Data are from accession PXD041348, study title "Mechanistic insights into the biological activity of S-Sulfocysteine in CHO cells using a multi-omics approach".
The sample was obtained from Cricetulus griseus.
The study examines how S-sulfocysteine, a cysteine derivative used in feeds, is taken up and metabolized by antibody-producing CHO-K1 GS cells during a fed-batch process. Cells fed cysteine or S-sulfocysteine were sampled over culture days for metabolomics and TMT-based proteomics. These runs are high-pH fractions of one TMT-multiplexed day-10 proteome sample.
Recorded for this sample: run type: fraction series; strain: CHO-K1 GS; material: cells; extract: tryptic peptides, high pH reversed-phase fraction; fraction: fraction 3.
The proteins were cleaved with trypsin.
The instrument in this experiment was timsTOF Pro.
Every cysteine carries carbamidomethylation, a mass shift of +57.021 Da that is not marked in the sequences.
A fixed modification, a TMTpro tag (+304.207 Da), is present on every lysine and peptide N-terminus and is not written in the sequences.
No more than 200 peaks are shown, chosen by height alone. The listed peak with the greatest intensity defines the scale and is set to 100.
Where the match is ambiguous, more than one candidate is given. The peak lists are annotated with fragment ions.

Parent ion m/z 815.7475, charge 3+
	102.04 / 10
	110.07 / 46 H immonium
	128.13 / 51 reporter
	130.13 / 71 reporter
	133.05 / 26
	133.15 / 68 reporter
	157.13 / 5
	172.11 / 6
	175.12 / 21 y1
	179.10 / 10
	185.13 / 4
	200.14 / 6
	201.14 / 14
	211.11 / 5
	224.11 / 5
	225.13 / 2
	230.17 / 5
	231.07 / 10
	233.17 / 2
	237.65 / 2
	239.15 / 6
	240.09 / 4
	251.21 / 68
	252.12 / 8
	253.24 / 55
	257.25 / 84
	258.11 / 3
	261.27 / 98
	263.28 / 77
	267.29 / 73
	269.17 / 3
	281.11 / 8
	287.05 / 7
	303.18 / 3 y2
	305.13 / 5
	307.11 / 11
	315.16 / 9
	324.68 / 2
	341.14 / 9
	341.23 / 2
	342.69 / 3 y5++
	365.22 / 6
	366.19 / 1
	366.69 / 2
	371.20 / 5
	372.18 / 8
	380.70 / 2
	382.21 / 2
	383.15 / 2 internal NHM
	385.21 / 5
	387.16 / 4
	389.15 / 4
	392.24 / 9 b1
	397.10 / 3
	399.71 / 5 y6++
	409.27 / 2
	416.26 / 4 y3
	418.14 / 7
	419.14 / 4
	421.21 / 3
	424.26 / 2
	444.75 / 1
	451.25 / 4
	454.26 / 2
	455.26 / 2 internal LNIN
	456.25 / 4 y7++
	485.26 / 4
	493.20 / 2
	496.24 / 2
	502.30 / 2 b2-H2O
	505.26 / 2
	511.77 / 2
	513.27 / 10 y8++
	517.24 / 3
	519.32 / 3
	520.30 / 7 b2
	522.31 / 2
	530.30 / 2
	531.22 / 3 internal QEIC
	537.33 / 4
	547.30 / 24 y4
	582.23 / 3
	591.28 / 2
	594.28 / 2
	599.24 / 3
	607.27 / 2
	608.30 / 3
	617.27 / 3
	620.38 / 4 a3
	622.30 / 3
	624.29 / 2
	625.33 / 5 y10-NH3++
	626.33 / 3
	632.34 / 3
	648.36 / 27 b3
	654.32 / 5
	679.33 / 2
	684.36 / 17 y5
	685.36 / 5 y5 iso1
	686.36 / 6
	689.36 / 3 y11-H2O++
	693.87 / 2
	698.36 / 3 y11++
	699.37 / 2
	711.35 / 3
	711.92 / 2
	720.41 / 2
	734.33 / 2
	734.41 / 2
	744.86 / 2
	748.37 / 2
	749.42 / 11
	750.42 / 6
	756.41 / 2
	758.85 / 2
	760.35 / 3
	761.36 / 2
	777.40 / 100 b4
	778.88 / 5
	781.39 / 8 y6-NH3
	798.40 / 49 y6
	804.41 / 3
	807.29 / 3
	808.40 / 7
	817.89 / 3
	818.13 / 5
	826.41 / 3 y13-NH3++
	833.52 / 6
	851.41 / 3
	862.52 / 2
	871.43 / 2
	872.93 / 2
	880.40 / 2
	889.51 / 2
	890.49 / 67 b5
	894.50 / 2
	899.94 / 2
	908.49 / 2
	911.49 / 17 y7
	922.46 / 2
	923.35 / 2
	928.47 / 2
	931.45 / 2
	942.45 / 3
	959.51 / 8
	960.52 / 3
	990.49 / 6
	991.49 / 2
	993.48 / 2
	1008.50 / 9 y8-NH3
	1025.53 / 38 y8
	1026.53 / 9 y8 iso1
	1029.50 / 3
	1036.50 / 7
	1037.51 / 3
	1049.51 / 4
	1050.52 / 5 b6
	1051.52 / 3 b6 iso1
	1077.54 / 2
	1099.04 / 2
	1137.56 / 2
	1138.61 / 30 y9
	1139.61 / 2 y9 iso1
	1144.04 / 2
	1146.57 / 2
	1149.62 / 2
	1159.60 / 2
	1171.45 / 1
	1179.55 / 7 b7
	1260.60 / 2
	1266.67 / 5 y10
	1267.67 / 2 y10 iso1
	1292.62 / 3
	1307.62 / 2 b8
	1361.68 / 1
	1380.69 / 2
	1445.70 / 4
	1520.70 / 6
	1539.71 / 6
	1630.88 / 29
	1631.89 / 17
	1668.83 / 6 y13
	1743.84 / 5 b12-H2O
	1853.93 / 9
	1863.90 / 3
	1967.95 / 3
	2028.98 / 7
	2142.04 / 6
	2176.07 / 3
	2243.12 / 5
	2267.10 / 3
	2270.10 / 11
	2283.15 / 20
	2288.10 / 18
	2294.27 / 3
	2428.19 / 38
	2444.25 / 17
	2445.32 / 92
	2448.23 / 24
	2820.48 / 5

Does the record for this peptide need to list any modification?
No modifications to list.

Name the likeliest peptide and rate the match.
SQQEICEQLNINHMIQR, confident, 99%

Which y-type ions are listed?
y1, y2, y3, y4, y5, y6, y7, y8, y9, y10, y11 and y13.